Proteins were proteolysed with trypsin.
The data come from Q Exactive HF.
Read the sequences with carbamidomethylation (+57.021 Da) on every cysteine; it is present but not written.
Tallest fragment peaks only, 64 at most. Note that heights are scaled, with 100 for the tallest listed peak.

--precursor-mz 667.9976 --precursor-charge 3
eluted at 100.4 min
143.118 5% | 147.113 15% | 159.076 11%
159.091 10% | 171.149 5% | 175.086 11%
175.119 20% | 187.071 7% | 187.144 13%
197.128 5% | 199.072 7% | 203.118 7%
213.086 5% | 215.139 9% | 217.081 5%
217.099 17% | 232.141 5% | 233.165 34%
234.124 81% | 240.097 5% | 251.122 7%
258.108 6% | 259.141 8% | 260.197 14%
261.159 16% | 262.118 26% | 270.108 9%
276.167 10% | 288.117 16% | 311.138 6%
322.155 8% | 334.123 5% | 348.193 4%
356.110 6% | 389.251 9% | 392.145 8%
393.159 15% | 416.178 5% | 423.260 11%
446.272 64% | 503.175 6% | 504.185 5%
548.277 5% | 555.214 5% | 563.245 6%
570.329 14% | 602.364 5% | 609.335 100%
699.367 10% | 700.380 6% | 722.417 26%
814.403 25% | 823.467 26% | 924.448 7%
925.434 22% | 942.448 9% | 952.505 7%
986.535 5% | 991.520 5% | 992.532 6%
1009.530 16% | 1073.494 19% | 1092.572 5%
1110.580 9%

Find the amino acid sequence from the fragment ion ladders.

The precursor, m/z 667.9976 with charge state 3+, has neutral mass 2000.971 Da.

y ions, from the C-terminus, starting at water plus a proton (19.018):
y1 175.119: +156.101 = R
y2 276.167: +101.048 = T
y3 389.251: +113.084 = L/I
y4 446.272: +57.021 = G
y5 609.335: +163.063 = Y
y6 722.417: +113.082 = L/I
y7 823.467: +101.050 = T
y8 952.505: +129.038 = E
y9 1009.530: +57.025 = G
y10 1110.580: +101.050 = T
Subtract the last y ion from the whole peptide (MH+): 891.40 = residues not identified by this step

For the b series, read from the N-terminus and start from a proton (1.007):
b2 261.159: +260.152 = a gap that fits F + L/I (order open)
b3 348.193: +87.034 = S

b 348.193 plus y 1110.580 differs from the neutral mass plus two protons by 544.21 = residues not identified by this step

The steps fix <gap 260.152>S<gap 544.21>TGETLYGLTR, where a mass stands for residues that they leave open. L is written for L/I.

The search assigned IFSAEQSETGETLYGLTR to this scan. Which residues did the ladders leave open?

260.152 Da is IF, whose residues add up to 260.152.
544.21 Da is AEQSE, whose residues add up to 544.213.
The peptide's calculated mass is 2000.969 Da.

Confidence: very strong, 99%
Peak annotations:
internal-SA 159.076
y1 175.119
internal-GE 187.071
internal-TL-CO 187.144
internal-TL-H2O 197.128
internal-SE-H2O 199.072
internal-TL 215.139
internal-SE 217.081
a2 233.165
internal-EQ-H2O 240.097
internal-EQ 258.108
y2-NH3 259.141
b2 261.159
internal-SAE-H2O 270.108
y2 276.167
internal-SAE 288.117
b3 348.193
y3 389.251
internal-SAEQ 416.178
y4 446.272
y5 609.335
y6 722.417
y7 823.467
y8 952.505
y9-H2O 991.520
y9-H2O iso1 992.532
y9 1009.530
y10-H2O 1092.572
y10 1110.580
Probable second peptide in the scan: NFMQNEFYLK, charge 2, m/z 667.32; its peaks: y1 147.113, y2 260.197, b2 262.118, b3 393.159, y3 423.260, y4 570.329, y5 699.367